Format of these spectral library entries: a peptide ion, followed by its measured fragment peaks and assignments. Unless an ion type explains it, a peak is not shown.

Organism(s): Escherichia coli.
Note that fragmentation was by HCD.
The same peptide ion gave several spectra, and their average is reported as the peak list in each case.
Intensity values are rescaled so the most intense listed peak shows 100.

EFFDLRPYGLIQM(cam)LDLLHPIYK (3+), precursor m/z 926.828
211.146 ... 18 = internal-PI, 235.120 ... 9 = internal-HP, 249.126 ... 41 = a2, 277.121 ... 19 = b2
292.169 ... 18 = y2-H2O, 310.179 ... 97 = y2, 374.210 ... 13 = internal-PIY, 520.317 ... 100 = y4
657.376 ... 13 = y5, 770.456 ... 10 = y6, 808.401 ... 15 = b6, 883.549 ... 34 = y7
887.458 ... 9 = b7-H2O, 1107.532 ... 9 = b9-H2O, 1125.550 ... 12 = b9, 1210.634 ... 8 = a10
1220.605 ... 9 = b10-H2O, 1238.632 ... 34 = b10, 1323.732 ... 10 = a11, 1351.722 ... 24 = b11
1479.779 ... 10 = b12
Assignment confidence: 95%
Not ruled out: EFFDLRPYGLIQMLD(cam)LLHPIYK [5%]

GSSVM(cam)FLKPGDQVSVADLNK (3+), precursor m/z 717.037
214.082 ... 19 = b3-H2O, 244.129 ... 16 = y2-NH3, 261.155 ... 44 = y2, 270.108 ... 17 = internal-PGD
374.239 ... 38 = y3, 414.197 ... 19 = internal-ADLN, 489.268 ... 14 = y4, 560.304 ... 38 = y5
621.820 ... 18 = y12++, 659.373 ... 23 = y6, 685.865 ... 28 = y13++, 746.403 ... 100 = y7
815.942 ... 26 = y15++, 845.472 ... 34 = y8, 956.508 ... 12 = y9-NH3, 1242.631 ... 35 = y12
Assignment confidence: 85%
Not ruled out: (cam)-GSSVMFLKPGDQVSVADLNK [10%]

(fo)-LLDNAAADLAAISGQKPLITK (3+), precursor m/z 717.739
129.102 ... 44 = y1-H2O, 147.113 ... 25 = y1, 201.124 ... 22 = internal-IS, 211.144 ... 18 = internal-PL
227.176 ... 24 = a2, 229.118 ... 37 = internal-LD, 230.077 ... 31 = internal-DN, 248.161 ... 43 = y2
255.171 ... 100 = b2, 256.170 ... 17 = internal-LAA, 258.108 ... 25 = internal-AAD, 300.156 ... 36 = internal-ADL
301.114 ... 20 = internal-DNA, 370.198 ... 38 = b3, 371.194 ... 42 = internal-AADL, 555.275 ... 38 = b5
571.382 ... 68 = y5, 763.452 ... 19 = y15++, 884.557 ... 31 = y8, 971.596 ... 82 = y9
1084.673 ... 40 = y10, 1085.659 ... 33 = y10 13C, 1155.711 ... 48 = y11, 1226.749 ... 33 = y12
Assignment confidence: 99%

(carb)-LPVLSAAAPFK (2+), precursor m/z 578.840
120.081 ... 3 = F immonium, 129.102 ... 19 = a1, 130.086 ... 4 = y1-NH3, 147.113 ... 10 = y1
157.097 ... 6 = b1, 169.133 ... 84 = internal-PV-CO, 197.128 ... 67 = internal-PV, 217.134 ... 5 = internal-PF-CO
230.113 ... 3 = internal-SAA, 245.128 ... 7 = internal-PF, 254.150 ... 22 = b2, 294.181 ... 6 = y2
301.150 ... 4 = internal-SAAA, 310.212 ... 26 = internal-PVL, 325.224 ... 4 = a3, 353.218 ... 12 = b3
391.233 ... 70 = y3, 397.243 ... 6 = internal-PVLS, 462.270 ... 19 = y4, 466.302 ... 3 = b4
500.794 ... 41 = y10++, 533.309 ... 13 = y5, 539.318 ... 5 = internal-PVLSAA, 604.345 ... 17 = y6
691.376 ... 68 = y7, 786.448 ... 4 = y8-H2O, 804.459 ... 100 = y8, 903.528 ... 29 = y9
1000.579 ... 13 = y10
Assignment confidence: 99%

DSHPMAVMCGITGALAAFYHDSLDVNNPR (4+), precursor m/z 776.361
120.081 ... 100 = F immonium, 136.076 ... 72 = Y immonium, 159.076 ... 37 = internal-TG, 173.129 ... 32 = internal-SL-CO
175.119 ... 48 = y1, 201.123 ... 77 = internal-SL, 229.118 ... 72 = internal-LD, 230.114 ... 33 = internal-TGA
340.126 ... 32 = b3, 583.782 ... 25 = y10++, 599.328 ... 48 = y5, 639.254 ... 29 = b6
714.356 ... 26 = y6, 738.324 ... 64 = b7, 774.366 ... 26 = y13++, 809.885 ... 28 = y14++
866.430 ... 36 = y15++, 914.469 ... 46 = y8, 930.451 ... 37 = y17++, 980.979 ... 28 = y18++
981.483 ... 41 = y18++ 13C, 1029.403 ... 75 = b10, 1030.393 ... 38 = b10 13C, 1329.620 ... 30 = y11
Assignment confidence: 99%